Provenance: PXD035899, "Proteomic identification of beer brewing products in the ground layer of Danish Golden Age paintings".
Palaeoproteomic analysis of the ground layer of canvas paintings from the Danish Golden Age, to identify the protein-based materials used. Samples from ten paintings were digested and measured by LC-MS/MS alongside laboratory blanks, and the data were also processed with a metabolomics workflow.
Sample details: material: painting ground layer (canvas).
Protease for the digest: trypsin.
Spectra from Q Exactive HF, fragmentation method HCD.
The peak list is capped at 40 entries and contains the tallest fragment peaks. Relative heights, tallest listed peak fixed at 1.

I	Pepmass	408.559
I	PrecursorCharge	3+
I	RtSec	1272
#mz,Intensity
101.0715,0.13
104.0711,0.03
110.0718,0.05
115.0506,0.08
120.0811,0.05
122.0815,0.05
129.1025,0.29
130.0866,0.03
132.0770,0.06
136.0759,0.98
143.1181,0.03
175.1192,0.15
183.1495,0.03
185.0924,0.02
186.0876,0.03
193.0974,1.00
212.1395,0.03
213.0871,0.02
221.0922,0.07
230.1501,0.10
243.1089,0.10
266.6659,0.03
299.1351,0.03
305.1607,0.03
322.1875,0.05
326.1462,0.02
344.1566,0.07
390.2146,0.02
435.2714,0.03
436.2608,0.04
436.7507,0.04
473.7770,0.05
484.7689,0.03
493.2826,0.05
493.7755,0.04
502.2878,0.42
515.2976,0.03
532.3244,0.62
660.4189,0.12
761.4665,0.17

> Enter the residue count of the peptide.
It has 11 residues.

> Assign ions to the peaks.
175.1192,y1+
322.1875,y2+
435.2714,y3+
532.3244,y4+
266.6659,y4++
660.4189,y5+
761.4665,y6+
473.7770,y8++
502.2878,y9++
221.0922,b2+
305.1607,y2-NH3+
515.2976,y4-NH3+
436.2608,y7-H2O++
436.7507,y7-NH3++
493.2826,y9-H2O++
493.7755,y9-NH3++
193.0974,a2+
115.0506,int GG
186.0876,int GQ
212.1395,int TK-H2O
230.1501,int TK
243.1089,int GGQ
344.1566,int GGQT
101.0715,immonium Q
120.0811,immonium F
136.0759,immonium Y

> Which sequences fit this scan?
1) GYGGQTKPIFR 99%

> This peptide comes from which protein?
Large ribosomal subunit protein eL42 (RPL36A, Q3SZ59, Bos taurus), residues 47 to 57; number of other genes with the same peptide: 2.